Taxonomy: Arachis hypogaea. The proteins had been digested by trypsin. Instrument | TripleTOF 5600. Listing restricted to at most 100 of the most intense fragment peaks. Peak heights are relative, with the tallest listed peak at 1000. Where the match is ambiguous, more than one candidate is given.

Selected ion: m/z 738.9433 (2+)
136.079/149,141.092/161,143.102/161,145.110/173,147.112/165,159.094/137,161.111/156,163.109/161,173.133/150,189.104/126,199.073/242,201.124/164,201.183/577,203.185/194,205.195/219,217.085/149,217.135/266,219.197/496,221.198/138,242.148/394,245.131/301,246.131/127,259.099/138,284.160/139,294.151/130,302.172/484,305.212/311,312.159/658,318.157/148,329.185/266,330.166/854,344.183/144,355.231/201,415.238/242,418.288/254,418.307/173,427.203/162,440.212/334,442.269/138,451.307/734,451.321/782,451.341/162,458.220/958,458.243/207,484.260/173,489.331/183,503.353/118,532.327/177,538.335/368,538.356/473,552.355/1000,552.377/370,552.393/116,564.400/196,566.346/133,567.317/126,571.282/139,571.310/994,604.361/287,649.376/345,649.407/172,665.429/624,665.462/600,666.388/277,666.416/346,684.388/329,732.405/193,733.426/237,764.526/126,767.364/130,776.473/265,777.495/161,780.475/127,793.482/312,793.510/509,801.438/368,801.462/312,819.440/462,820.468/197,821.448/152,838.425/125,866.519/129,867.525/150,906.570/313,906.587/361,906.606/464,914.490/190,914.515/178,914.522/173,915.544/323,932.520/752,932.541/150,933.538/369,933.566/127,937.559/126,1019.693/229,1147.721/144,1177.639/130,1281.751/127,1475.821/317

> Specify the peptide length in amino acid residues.
It has 10 residues.

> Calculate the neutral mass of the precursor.
A neutral mass of 1475.872 Da follows from (m/z − 1.00728) × 2.

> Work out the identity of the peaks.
[(451.321, "y1"), (552.355, "y2"), (665.462, "y3"), (793.510, "y4"), (906.587, "y5"), (1019.693, "y6"), (1147.721, "y7"), (217.085, "b2"), (330.166, "b3"), (458.220, "b4"), (571.310, "b5"), (684.388, "b6"), (776.473, "y4-NH3"), (665.429, "y9-H2O^2"), (199.073, "b2-H2O"), (312.159, "b3-H2O"), (440.212, "b4-H2O"), (666.388, "b6-H2O"), (302.172, "a3"), (329.185, "int(SLQ)"), (442.269, "int(SLQL)"), (305.212, "whole tag")]

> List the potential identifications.
* [Acetyl]-SSLQLLQLTK[iTRAQ8plex] (prob. 0.99)

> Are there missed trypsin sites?
The peptide contains none.

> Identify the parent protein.
ABC transporter D family member (Ahy_B10g101985, A0A444X104), residues 2 to 11.

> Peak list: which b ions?
b2, b3, b4, b5 and b6.

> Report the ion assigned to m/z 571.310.
That's b5 at m/z 571.310, in other words the first 5 residues (SSLQL), charge 1+.